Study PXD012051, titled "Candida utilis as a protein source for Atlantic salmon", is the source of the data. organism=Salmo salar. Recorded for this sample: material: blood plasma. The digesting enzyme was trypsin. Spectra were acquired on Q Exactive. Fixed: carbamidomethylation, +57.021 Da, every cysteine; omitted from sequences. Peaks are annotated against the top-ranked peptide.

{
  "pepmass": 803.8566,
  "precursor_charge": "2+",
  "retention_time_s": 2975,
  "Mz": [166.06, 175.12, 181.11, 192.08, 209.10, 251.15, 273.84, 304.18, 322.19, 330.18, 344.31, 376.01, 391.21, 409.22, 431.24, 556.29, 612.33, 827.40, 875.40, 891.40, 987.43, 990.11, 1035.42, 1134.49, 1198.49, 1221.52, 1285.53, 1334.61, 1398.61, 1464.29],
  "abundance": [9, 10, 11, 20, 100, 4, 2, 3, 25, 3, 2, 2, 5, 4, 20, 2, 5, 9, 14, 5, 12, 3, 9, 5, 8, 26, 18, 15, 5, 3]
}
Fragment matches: [(175.12, "y1"), (431.24, "y3"), (891.40, "y7"), (1198.49, "y9"), (1285.53, "y10"), (1398.61, "y11"), (209.10, "b2"), (322.19, "b3"), (409.22, "b4"), (556.29, "b5"), (827.40, "y7-CH4SO"), (987.43, "y8-CH4SO"), (1134.49, "y9-CH4SO"), (1221.52, "y10-CH4SO"), (1334.61, "y11-CH4SO"), (304.18, "b3-H2O"), (391.21, "b4-H2O"), (181.11, "a2"), (251.15, "internal HI")]
Best match: AHISFCPTM[+15.9949]DQQR - 0.99
Modified residues: oxidation on M9 | Molecular formula: C66H103N21O22S2 | Precursor mass error: -2.6 ppm | Explained intensity: 80% | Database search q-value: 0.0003 | From protein: Inter-alpha-trypsin inhibitor heavy chain H3 (LOC106565822, A0A1S3LD30) | Observed mass: 1605.699 Da | Stretches of unproven order: A1-H2, P7-D10